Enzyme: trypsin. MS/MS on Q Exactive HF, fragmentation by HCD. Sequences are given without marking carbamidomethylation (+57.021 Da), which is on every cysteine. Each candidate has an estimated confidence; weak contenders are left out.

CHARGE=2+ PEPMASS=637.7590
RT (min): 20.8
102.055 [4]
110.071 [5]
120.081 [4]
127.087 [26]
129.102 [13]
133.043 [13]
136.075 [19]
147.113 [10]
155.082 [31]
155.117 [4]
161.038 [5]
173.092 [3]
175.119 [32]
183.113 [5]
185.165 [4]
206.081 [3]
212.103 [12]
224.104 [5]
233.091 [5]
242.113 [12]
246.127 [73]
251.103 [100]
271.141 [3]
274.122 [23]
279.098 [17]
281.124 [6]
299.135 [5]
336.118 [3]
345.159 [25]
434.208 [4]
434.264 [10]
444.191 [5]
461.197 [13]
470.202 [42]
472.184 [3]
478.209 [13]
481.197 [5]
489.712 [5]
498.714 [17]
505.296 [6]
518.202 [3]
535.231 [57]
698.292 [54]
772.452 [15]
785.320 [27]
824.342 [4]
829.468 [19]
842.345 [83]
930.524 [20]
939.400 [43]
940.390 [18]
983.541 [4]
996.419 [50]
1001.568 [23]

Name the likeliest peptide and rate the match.
#1 DYGPGSYGGMDR (99%)

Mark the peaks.
mz,ion
127.087,internal-GP-CO
136.075,imm Y
155.082,internal-GP
175.119,y1
212.103,internal-GPG
224.104,internal-PGS-H2O
242.113,internal-PGS
251.103,a2
279.098,b2
299.135,internal-GPGS
336.118,b3
461.197,y9-H2O++
470.202,y9++
472.184,b5-H2O
478.209,y4
489.712,y10-H2O++
498.714,y10++
518.202,y5-NH3
535.231,y5
698.292,y6
785.320,y7
824.342,y8-H2O
842.345,y8
939.400,y9
996.419,y10

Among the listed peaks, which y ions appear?
y1, y4, y5, y6, y7, y8, y9 and y10.

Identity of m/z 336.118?
The signal at m/z 336.118 corresponds to b3, namely the first 3 residues (DYG), charge 1+.